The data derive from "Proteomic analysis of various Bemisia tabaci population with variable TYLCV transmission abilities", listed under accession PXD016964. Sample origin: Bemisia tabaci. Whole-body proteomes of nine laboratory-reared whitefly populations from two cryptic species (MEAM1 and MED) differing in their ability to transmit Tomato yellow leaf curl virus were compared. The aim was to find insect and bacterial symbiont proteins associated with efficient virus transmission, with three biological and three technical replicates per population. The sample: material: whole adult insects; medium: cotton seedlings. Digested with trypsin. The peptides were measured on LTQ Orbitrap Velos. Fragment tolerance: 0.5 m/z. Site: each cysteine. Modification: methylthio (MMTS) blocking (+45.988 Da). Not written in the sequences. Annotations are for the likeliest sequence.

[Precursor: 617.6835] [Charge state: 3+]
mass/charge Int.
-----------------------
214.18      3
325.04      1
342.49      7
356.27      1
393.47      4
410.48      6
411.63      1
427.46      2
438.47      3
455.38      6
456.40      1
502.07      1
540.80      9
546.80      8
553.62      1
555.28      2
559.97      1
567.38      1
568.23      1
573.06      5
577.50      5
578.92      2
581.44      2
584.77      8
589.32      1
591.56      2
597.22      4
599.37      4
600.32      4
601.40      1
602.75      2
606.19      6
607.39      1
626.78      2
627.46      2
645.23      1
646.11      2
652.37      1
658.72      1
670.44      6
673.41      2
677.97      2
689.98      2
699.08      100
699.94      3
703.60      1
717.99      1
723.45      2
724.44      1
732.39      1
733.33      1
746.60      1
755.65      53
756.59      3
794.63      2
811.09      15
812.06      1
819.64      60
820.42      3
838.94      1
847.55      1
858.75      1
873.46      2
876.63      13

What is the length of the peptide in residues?
A total of 18 residues.

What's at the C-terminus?
Lysine, written K.

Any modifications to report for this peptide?
Modifications to report: none.

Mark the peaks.
  723.45 y7
  577.50 y11^2+
  699.08 y14^2+
  755.65 y15^2+
  819.64 y16^2+
  546.80 y16^3+
  876.63 y17^2+
  214.18 b2
  455.38 b4
  599.37 b6
  600.32 b12^2+
  540.80 y16-18^3+
  591.56 b12-18^2+
  456.40 b4 isotope
  724.44 y7 isotope

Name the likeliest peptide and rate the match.
VNQIGSVTESIAAHLLAK (prob. 99%)

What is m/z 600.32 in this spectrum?
m/z 600.32 represents b12^2+, namely the first 12 residues (VNQIGSVTESIA), charge 2+.